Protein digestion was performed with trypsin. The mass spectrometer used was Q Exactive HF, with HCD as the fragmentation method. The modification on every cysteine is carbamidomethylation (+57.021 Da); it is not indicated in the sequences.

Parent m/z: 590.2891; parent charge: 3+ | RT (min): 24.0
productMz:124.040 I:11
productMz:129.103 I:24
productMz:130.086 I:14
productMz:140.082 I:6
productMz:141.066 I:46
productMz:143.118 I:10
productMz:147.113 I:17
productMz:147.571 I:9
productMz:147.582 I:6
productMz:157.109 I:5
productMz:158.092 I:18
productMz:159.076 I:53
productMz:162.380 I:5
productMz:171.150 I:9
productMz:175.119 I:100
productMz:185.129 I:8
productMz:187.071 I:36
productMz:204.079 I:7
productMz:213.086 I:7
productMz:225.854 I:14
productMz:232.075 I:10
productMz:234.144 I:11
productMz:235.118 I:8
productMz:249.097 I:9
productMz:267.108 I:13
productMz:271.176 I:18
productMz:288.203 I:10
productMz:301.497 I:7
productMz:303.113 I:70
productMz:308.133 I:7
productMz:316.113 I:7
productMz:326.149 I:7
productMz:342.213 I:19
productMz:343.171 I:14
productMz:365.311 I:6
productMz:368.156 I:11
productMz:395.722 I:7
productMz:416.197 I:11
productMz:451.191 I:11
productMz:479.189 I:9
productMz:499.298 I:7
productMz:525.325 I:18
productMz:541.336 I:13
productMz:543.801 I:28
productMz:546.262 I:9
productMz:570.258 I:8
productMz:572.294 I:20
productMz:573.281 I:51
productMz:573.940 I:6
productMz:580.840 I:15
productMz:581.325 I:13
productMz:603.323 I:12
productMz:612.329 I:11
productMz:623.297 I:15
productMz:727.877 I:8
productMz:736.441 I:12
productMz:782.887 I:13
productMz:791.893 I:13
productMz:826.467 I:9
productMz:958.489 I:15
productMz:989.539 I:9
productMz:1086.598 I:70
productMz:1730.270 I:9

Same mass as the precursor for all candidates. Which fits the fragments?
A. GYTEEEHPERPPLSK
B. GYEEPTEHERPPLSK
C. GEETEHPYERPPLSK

Pick C, GEETEHPYERPPLSK. Matched b and y ions per candidate: 5 for A, 5 for B and 12 for C.

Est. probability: 0.99
Annotated peaks: 147.113 y1, 234.144 y2, 541.336 y5, 271.176 y5^2+, 826.467 y7, 989.539 y8, 1086.598 y9, 543.801 y9^2+, 612.329 y10^2+, 791.893 y13^2+, 187.071 b2, 316.113 b3, 129.103 y1-H2O, 130.086 y1-NH3, 603.323 y10-H2O^2+, 782.887 y13-H2O^2+, 159.076 a2, 368.156 internal TEH